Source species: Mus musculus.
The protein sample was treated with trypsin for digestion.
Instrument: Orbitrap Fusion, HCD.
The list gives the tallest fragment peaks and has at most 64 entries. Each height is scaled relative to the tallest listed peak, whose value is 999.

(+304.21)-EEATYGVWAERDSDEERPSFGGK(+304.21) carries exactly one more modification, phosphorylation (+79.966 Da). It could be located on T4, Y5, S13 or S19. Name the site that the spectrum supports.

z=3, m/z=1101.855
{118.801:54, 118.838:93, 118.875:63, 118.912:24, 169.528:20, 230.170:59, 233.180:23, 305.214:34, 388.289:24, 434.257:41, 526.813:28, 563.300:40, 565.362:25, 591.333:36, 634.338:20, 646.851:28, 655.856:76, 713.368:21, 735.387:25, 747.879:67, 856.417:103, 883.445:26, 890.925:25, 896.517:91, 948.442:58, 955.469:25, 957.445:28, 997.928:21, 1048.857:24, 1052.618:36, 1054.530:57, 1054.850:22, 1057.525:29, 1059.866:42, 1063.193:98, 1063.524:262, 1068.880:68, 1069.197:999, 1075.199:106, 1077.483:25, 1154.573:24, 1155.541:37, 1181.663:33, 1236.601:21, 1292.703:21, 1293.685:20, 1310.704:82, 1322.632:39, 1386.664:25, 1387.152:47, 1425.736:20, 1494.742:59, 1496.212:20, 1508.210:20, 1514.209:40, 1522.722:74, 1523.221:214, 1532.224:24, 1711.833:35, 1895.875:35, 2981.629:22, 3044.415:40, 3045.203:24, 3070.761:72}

The observation of y9++ at 655.856, y6 at 896.517 and y9 at 1310.704 is consistent with S13 and inconsistent with S19. On the basis of b12++ at 856.417, b7 at 1054.530 and b12 at 1711.833, the site that fits is S13, not Y5. Fits S13, not T4: b12++ at 856.417, b7 at 1054.530 and b12 at 1711.833. The modification is on S13: (+304.21)-EEATYGVWAERDS(+79.97)DEERPSFGGK(+304.21).

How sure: 0.99
Identified fragments:
305.214 cleaved tag
434.257 b1
526.813 y7++
563.300 b2
565.362 y3
591.333 y8++
634.338 b3
646.851 y9-H2O++
655.856 y9++
713.368 y10++
735.387 b4
747.879 y11-H3PO4++
856.417 b12++
883.445 y13-H3PO4++
890.925 b13-H3PO4++
896.517 y6
948.442 b14-H3PO4++
955.469 b6
1052.618 y7
1054.530 b7
1069.197 precursor-H3PO4+++
1077.483 b16-H3PO4++
1154.573 y18-H3PO4++
1155.541 b17-H3PO4++
1181.663 y8
1292.703 y9-H2O
1293.685 y9-NH3
1310.704 y9
1386.664 y22-H3PO4++
1425.736 y10
1494.742 y11-H3PO4
1711.833 b12
1895.875 b14-H3PO4